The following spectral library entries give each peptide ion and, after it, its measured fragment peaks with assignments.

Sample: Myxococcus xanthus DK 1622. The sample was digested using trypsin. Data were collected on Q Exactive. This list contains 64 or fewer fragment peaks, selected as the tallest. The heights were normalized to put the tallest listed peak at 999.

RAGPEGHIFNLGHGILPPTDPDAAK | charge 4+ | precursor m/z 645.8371
* '203.085': 72
* '217.137': 182
* '244.165': 214
* '245.132': 229
* '268.165': 87
* '279.134': 165
* '284.124': 71 (int. GPE)
* '289.187': 110 (y3)
* '339.175': 196
* '344.201': 99
* '353.175': 308 (b7 2+)
* '407.701': 99 (y8 2+)
* '409.716': 114 (b8 2+)
* '411.187': 284 (int. PPTD)
* '453.573': 127
* '456.227': 568 (y9 2+)
* '462.906': 321 (b13 3+)
* '472.581': 75
* '481.913': 999 (b14 3+)
* '501.266': 466 (y5)
* '510.276': 310
* '511.266': 91 (b5)
* '519.609': 224 (b15 3+)
* '540.273': 112 (b10 2+)
* '568.283': 127 (b6)
* '596.813': 70 (b11 2+)
* '602.325': 69
* '623.268': 104 (int. PPTDPD)
* '625.326': 295 (b12 2+)
* '626.310': 87
* '629.344': 94
* '637.834': 285
* '678.879': 104
* '679.862': 105
* '693.854': 95 (b13 2+)
* '705.339': 155 (b7)
* '717.340': 71 (y7)
* '718.358': 138
* '722.365': 542 (b14 2+)
* '729.425': 99
* '731.365': 77
* '732.371': 90
* '739.383': 71
* '752.411': 176
* '764.912': 94
* '765.432': 77
* '776.471': 111
* '778.907': 241 (b15 2+)
* '814.393': 366 (y8)
* '831.446': 145
* '832.419': 171
* '833.420': 189
* '835.447': 153 (b16 2+)
* '866.420': 78
* '882.946': 88
* '892.487': 128
* '893.452': 96
* '911.446': 827 (y9)
* '932.531': 68
* '946.499': 187
* '1001.550': 115
* '1024.535': 89 (y10)
* '1045.578': 89
* '1249.642': 91 (b12)
Chance of being right: 99%

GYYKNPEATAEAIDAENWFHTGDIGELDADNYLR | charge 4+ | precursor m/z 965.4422
* '264.102': 118
* '270.206': 97
* '272.124': 91 (int. AEA)
* '282.182': 78
* '288.202': 84 (y2)
* '300.155': 93 (int. AID)
* '352.187': 444
* '374.169': 99
* '384.155': 73 (b3)
* '392.217': 69
* '457.207': 116
* '475.217': 147
* '503.736': 109 (b9-H2O 2+)
* '512.745': 105 (b9 2+)
* '539.261': 313 (b10-H2O 2+)
* '556.277': 999
* '565.309': 422 (y4)
* '574.287': 770
* '612.781': 237 (b11 2+)
* '626.289': 99 (b5)
* '648.298': 76 (b12 2+)
* '680.337': 265 (y5)
* '687.370': 526
* '746.311': 90
* '751.371': 470 (y6)
* '786.397': 119
* '844.901': 99 (y15 2+)
* '852.393': 85 (b7)
* '866.397': 737 (y7)
* '914.461': 110
* '917.791': 88
* '919.436': 114
* '923.439': 119 (b8)
* '932.486': 91
* '935.511': 127
* '952.466': 102
* '979.476': 427 (y8)
* '1006.472': 96 (b9-H2O)
* '1024.471': 88 (b9)
* '1034.533': 99
* '1123.577': 102
* '1133.018': 103 (y19 2+)
* '1165.552': 472 (y10)
* '1169.042': 219
* '1193.656': 116
* '1212.630': 108
* '1218.035': 109
* '1226.041': 303 (y21 2+)
* '1264.697': 132
* '1272.646': 376
* '1278.620': 99 (y11)
* '1282.577': 308 (y22 2+)
* '1287.613': 113
* '1291.095': 225
* '1318.597': 112
* '1383.639': 132
* '1450.704': 121 (y13)
* '1508.789': 99
* '1551.744': 240 (y14)
* '1552.728': 120
* '1688.783': 115 (y15)
* '1689.805': 218
* '2741.281': 96
Chance of being right: 99%

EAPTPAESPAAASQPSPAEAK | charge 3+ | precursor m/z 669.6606
* '141.066': 50 (int. AS-H2O)
* '141.103': 51 (int. AP-CO)
* '147.114': 46 (y1)
* '157.098': 43 (int. SP-CO)
* '159.076': 131 (int. AS)
* '169.097': 117 (int. AP)
* '171.113': 148 (int. PT-CO)
* '173.092': 75 (a2)
* '175.119': 211
* '185.093': 45 (int. SP)
* '187.071': 164
* '199.108': 142 (int. PT)
* '201.087': 74 (b2)
* '216.098': 109 (int. SQ)
* '218.150': 103 (y2)
* '240.135': 57 (int. PAA)
* '298.139': 222 (b3)
* '311.172': 43 (int. PAAA)
* '316.115': 139
* '322.187': 153
* '329.183': 49 (y3-H2O)
* '350.188': 83 (y7 2+)
* '353.183': 51 (int. PSPA)
* '369.179': 52 (int. PAEA)
* '376.186': 43
* '381.177': 82 (b4-H2O)
* '385.172': 105 (int. PAES)
* '392.193': 45
* '398.206': 53 (int. PAAAS)
* '407.232': 58
* '411.704': 45
* '467.225': 45
* '476.226': 44
* '482.223': 80 (int. PAESP)
* '496.240': 51 (b5)
* '515.282': 302 (y5)
* '553.264': 96 (int. PAESPA)
* '583.278': 59
* '595.290': 62
* '602.311': 91 (y6)
* '612.303': 43
* '624.305': 64
* '651.381': 95
* '652.323': 56
* '681.359': 56 (y7-H2O)
* '695.340': 59
* '696.326': 58 (b7)
* '699.367': 999 (y7)
* '702.451': 75
* '710.315': 58
* '751.362': 79
* '765.348': 52 (b8-H2O)
* '781.348': 125
* '782.363': 49
* '783.357': 54 (b8)
* '810.400': 116 (y8-NH3)
* '811.413': 42
* '822.402': 61
* '910.389': 230
* '914.458': 139 (y9)
* '951.436': 80 (b10)
* '985.512': 51
* '1022.485': 47 (b11)
* '1023.470': 96
Chance of being right: 99%